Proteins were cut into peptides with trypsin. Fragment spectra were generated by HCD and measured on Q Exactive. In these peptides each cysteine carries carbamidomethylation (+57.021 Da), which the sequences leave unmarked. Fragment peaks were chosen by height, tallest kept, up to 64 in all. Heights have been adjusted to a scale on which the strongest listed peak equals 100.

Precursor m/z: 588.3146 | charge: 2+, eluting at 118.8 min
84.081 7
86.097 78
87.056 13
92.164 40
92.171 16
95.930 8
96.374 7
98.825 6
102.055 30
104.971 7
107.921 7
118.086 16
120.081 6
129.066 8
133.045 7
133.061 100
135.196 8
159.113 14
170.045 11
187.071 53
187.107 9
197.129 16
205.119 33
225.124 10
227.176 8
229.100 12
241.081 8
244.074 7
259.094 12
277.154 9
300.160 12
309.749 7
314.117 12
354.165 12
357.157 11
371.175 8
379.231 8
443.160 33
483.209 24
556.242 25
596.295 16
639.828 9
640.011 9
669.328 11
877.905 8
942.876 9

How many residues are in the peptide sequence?
10 residues in total.

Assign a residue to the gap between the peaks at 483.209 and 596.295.
The spacing comes out at 113.086. That corresponds to leucine or isoleucine (L/I), residue mass 113.084.

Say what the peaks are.
118.086: y(1) +V; 205.119: y(2) +S; 225.124: b(2) +(-17.03)-QI; 354.165: b(3) +E; 483.209: b(4) +E; 596.295: b(5) +L; 187.107: y(2)-H2O; 197.129: a(2); 86.097: imm. L/I; 102.055: imm. E

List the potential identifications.
(-17.03)-QIEELYLVSV [firm, 99%]

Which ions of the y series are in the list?
y1 and y2.

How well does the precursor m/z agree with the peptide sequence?
Taking 588.3134 as the calculated m/z, the error equals +2.1 ppm.

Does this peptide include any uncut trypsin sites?
It has none.